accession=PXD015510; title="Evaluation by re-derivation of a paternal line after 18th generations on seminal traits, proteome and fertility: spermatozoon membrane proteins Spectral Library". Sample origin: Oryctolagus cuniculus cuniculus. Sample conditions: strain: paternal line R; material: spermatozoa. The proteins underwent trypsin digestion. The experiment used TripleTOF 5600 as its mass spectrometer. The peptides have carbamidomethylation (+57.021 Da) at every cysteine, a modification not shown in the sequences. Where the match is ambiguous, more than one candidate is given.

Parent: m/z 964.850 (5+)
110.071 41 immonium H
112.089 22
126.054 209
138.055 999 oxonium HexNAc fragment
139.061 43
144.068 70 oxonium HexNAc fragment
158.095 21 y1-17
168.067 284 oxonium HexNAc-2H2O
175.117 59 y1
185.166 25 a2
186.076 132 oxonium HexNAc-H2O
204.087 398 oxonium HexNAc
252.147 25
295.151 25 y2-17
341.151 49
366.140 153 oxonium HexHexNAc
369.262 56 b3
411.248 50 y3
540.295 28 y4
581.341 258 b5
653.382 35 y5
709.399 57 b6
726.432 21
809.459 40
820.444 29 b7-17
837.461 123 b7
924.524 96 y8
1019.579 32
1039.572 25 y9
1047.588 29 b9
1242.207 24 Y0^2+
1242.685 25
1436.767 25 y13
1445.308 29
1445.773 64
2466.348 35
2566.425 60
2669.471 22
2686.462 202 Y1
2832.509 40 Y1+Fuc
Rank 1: VLRPDQQPIVLAN[Glycan:HexNAc6Hex6Fuc1]DSAILEVHR
Estimated confidence: 0.90
PTMs: an N-glycan of composition HexNAc6Hex6Fuc1 on N13
Chemical formula: C199H331N39O97
Explained intensity: 83%
Neutral mass: 4819.214 Da
Order taken from the database: V1-R3, P4-D5, P8-I9, V10-N13, S15-I17, V20-H21